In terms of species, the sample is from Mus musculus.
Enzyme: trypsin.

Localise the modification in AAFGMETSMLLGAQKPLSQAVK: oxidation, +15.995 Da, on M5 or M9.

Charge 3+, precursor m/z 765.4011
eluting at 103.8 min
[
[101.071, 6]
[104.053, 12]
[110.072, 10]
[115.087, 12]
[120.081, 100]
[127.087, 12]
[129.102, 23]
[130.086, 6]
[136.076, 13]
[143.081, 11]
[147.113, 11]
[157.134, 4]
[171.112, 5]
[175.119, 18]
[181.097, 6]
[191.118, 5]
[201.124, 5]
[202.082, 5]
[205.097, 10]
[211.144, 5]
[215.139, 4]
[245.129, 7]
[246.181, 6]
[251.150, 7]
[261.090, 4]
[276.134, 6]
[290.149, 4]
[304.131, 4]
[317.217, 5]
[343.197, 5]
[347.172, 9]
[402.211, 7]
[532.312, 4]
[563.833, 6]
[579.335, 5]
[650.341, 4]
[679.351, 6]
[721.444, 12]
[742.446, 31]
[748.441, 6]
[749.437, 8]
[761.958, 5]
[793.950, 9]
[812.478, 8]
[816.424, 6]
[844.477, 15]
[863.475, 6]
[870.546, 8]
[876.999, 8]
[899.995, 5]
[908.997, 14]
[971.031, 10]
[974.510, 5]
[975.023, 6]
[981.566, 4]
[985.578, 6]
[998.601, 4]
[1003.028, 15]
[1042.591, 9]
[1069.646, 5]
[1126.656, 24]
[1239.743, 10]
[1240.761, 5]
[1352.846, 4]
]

The modification is on M9: AAFGMETSM[Oxidation]LLGAQKPLSQAVK. Ion evidence (y15^2+ at 793.950, y16^2+ at 844.477 and y17^2+ at 908.997) fits M9, not M5.

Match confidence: 0.99
Peak identities:
y1: 147.113
y2: 246.181
y3: 317.217
y5: 532.312
y7: 742.446
y8: 870.546
y9: 998.601
y10: 1069.646
y11: 1126.656
y11^2+: 563.833
y12: 1239.743
y15^2+: 793.950
y16^2+: 844.477
y17^2+: 908.997
y18^2+: 974.510
y19^2+: 1003.028
b2: 143.081
b3: 290.149
b4: 347.172
y1-H2O: 129.102
y1-NH3: 130.086
y9-NH3: 981.566
y16-CH4SO^2+: 812.478
y17-CH4SO^2+: 876.999
y17-H2O^2+: 899.995
y19-CH4SO^2+: 971.031
a2: 115.087
LG internal: 171.112
LS internal: 201.124
FG internal: 205.097
PL internal: 211.144
ME internal: 261.090
AFG internal: 276.134
imm Q: 101.071
imm M: 104.053
imm F: 120.081